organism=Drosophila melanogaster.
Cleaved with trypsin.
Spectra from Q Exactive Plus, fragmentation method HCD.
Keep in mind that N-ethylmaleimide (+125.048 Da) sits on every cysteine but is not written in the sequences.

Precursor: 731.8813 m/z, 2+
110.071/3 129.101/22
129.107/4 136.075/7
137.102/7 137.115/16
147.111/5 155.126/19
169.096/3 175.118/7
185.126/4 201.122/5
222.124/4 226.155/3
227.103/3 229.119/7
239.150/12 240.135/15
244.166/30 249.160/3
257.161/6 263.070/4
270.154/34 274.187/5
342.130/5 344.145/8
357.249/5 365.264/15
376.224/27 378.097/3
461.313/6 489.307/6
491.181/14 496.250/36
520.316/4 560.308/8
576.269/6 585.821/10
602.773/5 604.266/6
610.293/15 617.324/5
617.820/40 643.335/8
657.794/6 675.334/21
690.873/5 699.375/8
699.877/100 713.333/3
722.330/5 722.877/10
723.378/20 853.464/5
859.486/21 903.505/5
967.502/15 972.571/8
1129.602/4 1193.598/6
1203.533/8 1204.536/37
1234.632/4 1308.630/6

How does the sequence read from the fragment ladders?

The precursor at m/z 731.8813 with charge 2+ has a neutral mass of 1461.748 Da.

Starting from water plus a proton (19.018), the y series reads from the C-terminus:
y1 155.126: +136.108 = K(+8.01)
y2 270.154: +115.028 = D
y4 496.250: +226.096 = a gap that fits E + P (order open)
y5 610.293: +114.043 = N
y6 723.378: +113.085 = L/I
y7 859.486: +136.108 = K(+8.01)
y8 972.571: +113.085 = L/I
y10 1234.632: +262.061 = a gap that fits D + M(+15.99), or M + M (order open)
Last y ion to whole peptide (MH+): 228.12 = a gap that fits D + L/I, or E + V (order open)

b-ion ladder, read starting at the N-terminus, from a single proton (1.007):
b2 229.119: +228.112 = a gap that fits D + L/I, or E + V, or M + P (order open)
b3 344.145: +115.026 = D
b4 491.181: +147.036 = M(+15.99)
b5 604.266: +113.085 = L/I
b(n) 853.464: +249.198 = a gap of unknown composition
b(n) 967.502: +114.038 = N
b(n) 1193.598: +226.096 = a gap that fits E + P (order open)
b(n) 1308.630: +115.032 = D
What is left from the last b ion to MH+ less water: 136.11 = K(+8.01)

Partial sequence: <228.112>DM(+15.99)LK(+8.01)LN<226.096>DK(+8.01). Read L as L or I.

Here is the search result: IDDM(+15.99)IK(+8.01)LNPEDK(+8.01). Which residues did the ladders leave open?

ID accounts for the 228.112 gap (calc. 228.111).
PE accounts for the 226.096 gap (calc. 226.095).
The peptide's calculated mass is 1461.736 Da.

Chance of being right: 90%
Matched peaks:
ion	m/z
y_1-18	137.115
y_1	155.126
a_2	201.122
int. PE	227.103
b_2	229.119
int. DM(+15.99)	263.070
y_2	270.154
int. PED	342.130
b_3	344.145
int. DDM(+15.99)	378.097
b_4	491.181
y_4	496.250
y_9(2+)	560.308
a_5	576.269
y_10-64(2+)	585.821
b_5	604.266
y_5	610.293
y_10(2+)	617.820
y_11-64(2+)	643.335
y_11(2+)	675.334
p-64(2+)	699.877
p-18(2+)	722.877
y_6	723.378
b_7	853.464
y_7	859.486
b_8-64	903.505
b_8	967.502
y_8	972.571
b_10-64	1129.602
b_10	1193.598
y_10	1234.632
b_11	1308.630